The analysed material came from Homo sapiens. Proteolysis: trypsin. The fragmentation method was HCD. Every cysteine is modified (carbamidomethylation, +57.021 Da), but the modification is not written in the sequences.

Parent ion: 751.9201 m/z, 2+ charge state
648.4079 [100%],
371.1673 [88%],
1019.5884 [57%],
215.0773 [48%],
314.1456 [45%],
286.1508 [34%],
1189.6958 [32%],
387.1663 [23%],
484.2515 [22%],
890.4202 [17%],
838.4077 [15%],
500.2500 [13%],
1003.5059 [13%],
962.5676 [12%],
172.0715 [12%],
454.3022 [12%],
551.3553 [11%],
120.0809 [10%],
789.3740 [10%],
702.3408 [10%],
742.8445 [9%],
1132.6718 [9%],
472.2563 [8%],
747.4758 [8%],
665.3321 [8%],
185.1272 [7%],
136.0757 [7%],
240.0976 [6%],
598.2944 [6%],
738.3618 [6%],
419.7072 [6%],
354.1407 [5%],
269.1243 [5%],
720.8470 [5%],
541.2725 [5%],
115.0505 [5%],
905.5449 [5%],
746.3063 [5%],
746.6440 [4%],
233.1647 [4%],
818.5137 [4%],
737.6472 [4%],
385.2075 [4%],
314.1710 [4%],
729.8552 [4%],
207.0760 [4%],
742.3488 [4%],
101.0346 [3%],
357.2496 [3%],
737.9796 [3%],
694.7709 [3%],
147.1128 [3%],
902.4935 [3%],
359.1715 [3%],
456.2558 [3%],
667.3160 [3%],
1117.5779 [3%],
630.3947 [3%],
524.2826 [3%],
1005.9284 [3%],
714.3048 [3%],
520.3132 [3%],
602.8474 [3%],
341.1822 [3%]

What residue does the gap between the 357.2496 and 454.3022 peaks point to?
Observed 97.0526, residue mass 97.0528, matched to proline (P).

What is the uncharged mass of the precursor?
Using (m/z − 1.00728) × 2, the mass is 1501.826 Da.

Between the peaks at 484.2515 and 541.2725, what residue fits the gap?
A residue mass of 57.0215, that of glycine (G), matches the observed gap of 57.0210.

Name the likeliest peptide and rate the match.
[Carbamyl]-GNVGIGGSAVPPPPIK (99%)

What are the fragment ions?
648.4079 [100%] y6,
371.1673 [88%] b4,
1019.5884 [57%] y11,
215.0773 [48%] b2,
314.1456 [45%] b3,
286.1508 [34%] a3,
1189.6958 [32%] y13,
387.1663 [23%] n/a,
484.2515 [22%] b5,
890.4202 [17%] n/a,
838.4077 [15%] b10-17,
500.2500 [13%] n/a,
1003.5059 [13%] n/a,
962.5676 [12%] y10,
172.0715 [12%] n/a,
454.3022 [12%] y4,
551.3553 [11%] y5,
120.0809 [10%] n/a,
789.3740 [10%] n/a,
702.3408 [10%] n/a,
742.8445 [9%] n/a,
1132.6718 [9%] y12,
472.2563 [8%] n/a,
747.4758 [8%] y7,
665.3321 [8%] n/a,
185.1272 [7%] n/a,
136.0757 [7%] n/a,
240.0976 [6%] n/a,
598.2944 [6%] b7,
738.3618 [6%] n/a,
419.7072 [6%] n/a,
354.1407 [5%] b4-17,
269.1243 [5%] n/a,
720.8470 [5%] n/a,
541.2725 [5%] b6,
115.0505 [5%] internal GG,
905.5449 [5%] y9,
746.3063 [5%] n/a,
746.6440 [4%] n/a,
233.1647 [4%] n/a,
818.5137 [4%] y8,
737.6472 [4%] n/a,
385.2075 [4%] n/a,
314.1710 [4%] n/a,
729.8552 [4%] n/a,
207.0760 [4%] n/a,
742.3488 [4%] n/a,
101.0346 [3%] b1,
357.2496 [3%] y3,
737.9796 [3%] n/a,
694.7709 [3%] n/a,
147.1128 [3%] y1,
902.4935 [3%] n/a,
359.1715 [3%] n/a,
456.2558 [3%] a5,
667.3160 [3%] b8-18,
1117.5779 [3%] n/a,
630.3947 [3%] n/a,
524.2826 [3%] n/a,
1005.9284 [3%] n/a,
714.3048 [3%] n/a,
520.3132 [3%] n/a,
602.8474 [3%] n/a,
341.1822 [3%] n/a

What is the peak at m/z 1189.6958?
m/z 1189.6958 = y13; the last 13 residues (GIGGSAVPPPPIK), charge 1+.